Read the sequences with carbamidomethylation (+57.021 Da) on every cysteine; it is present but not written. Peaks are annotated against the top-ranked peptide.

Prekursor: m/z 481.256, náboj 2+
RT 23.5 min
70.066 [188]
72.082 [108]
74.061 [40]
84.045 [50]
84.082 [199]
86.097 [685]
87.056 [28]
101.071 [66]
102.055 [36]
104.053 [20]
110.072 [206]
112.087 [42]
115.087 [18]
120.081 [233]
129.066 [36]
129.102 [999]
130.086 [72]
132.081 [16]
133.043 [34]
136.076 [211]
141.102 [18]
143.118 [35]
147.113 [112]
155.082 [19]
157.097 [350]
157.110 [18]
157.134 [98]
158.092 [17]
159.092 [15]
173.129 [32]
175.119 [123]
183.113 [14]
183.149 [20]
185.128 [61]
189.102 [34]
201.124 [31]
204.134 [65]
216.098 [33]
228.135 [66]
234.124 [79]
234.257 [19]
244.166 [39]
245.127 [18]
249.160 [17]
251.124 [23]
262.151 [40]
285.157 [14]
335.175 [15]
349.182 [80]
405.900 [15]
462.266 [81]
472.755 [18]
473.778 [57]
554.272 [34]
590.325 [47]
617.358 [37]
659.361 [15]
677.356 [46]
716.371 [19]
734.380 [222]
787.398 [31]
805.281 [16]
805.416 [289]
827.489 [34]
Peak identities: 175.119 (y1 +R), 262.151 (y2 +S), 349.182 (y3 +S), 462.266 (y4 +L), 590.325 (y5 +Q), 677.356 (y6 +S), 734.380 (y7 +G), 805.416 (y8 +A), 157.097 (b1 +[+43.0058]-I), 228.135 (b2 +A), 285.157 (b3 +G), 787.398 (b8), 157.110 (y1-H2O), 158.092 (y1-NH3), 245.127 (y2-NH3), 716.371 (y7-H2O), 129.102 (a1), 129.066 (internal AG), 173.129 (internal LS-CO), 183.113 (internal LS-H2O), 201.124 (internal LS), 216.098 (internal SQ), 84.045 (immonium Q-NH3), 86.097 (immonium L/I), 101.071 (immonium Q), 112.087 (immonium R-NH3)
Shortlist:
1) [+43.0058]-IAGSQLSSR 99%
Modifications: carbamylation on the N-terminus
Bonds covered: 8 of 8
Taxon: Homo sapiens

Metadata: The sample material stems from Homo sapiens. Experimental condition: material: lung tissue; clinical group: lung squamous cell carcinoma tumor; method: label-free LC-MS/MS, Q Exactive, basic reversed-phase fractionation; fraction: bRPLC fraction 06. Digest: trypsin. The data were collected using HCD fragmentation.